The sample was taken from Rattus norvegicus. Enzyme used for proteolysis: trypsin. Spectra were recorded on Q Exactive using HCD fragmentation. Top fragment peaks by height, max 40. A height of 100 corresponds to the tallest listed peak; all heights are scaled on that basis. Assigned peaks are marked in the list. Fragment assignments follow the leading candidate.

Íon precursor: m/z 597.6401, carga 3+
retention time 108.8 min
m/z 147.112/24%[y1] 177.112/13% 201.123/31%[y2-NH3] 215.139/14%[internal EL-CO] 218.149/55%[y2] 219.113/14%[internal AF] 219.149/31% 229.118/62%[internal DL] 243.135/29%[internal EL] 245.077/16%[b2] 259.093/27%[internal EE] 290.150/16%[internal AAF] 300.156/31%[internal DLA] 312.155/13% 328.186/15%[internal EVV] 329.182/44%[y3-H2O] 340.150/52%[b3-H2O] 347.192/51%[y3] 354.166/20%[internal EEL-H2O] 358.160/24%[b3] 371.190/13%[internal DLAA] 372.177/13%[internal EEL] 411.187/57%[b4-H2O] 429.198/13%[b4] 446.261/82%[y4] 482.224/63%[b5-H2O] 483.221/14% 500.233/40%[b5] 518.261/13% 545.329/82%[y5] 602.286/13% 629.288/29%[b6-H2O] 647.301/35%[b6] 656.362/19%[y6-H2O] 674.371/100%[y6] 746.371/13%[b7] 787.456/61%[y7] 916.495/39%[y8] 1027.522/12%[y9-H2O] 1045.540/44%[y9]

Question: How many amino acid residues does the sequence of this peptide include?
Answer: The peptide is 16 residues long.

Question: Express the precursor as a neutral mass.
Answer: The m/z less the proton mass (1.00728), all multiplied by 3, is 1789.898 Da.

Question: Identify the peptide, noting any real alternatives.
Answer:
- EDLAAFVEELEVVEAK (high, 99%)

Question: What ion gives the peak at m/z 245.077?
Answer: The peak at m/z 245.077 belongs to b2, i.e. the first 2 residues (ED), charge 1+.